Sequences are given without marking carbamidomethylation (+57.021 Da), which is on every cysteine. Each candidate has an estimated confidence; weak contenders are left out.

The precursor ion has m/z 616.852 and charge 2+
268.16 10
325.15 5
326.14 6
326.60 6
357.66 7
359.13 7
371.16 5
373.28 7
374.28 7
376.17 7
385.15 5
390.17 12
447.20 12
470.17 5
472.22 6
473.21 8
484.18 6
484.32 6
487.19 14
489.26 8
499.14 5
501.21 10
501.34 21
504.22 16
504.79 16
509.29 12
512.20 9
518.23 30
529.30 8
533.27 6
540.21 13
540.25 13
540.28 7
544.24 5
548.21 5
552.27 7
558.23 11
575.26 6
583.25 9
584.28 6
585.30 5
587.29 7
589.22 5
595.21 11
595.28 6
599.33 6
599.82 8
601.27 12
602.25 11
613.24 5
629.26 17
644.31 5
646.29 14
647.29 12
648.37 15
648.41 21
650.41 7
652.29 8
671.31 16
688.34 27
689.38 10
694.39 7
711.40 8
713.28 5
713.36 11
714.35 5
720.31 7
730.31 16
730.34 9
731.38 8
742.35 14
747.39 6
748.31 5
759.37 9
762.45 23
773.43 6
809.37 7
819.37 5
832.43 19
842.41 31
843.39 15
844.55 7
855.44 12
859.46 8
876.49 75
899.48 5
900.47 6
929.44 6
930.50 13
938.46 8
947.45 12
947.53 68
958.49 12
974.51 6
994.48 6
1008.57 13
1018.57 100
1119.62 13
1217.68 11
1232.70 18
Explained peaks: 268.16 (b3-H2O), 371.16 (internal-AANN), 373.28 (y3), 390.17 (internal-NFQ), 447.20 (internal-ANNF), 484.32 (y4-NH3), 501.34 (y4), 585.30 (b6), 648.41 (y5), 714.35 (b7-H2O), 762.45 (y6), 842.41 (b8-H2O), 843.39 (b8-NH3), 859.46 (y7-NH3), 876.49 (y7), 930.50 (y8-NH3), 947.53 (y8), 1018.57 (y9), 1119.62 (y10), 1232.70 (precursor)
Suggested sequence: LTAANNFQILK
Confidence: high
Calculated monoisotopic mass: 1231.6925 Da
Matched intensity: 39%

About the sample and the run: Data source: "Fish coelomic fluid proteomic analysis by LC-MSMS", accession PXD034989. Protein cleavage by trypsin. Mass spectrometer: timsTOF Pro.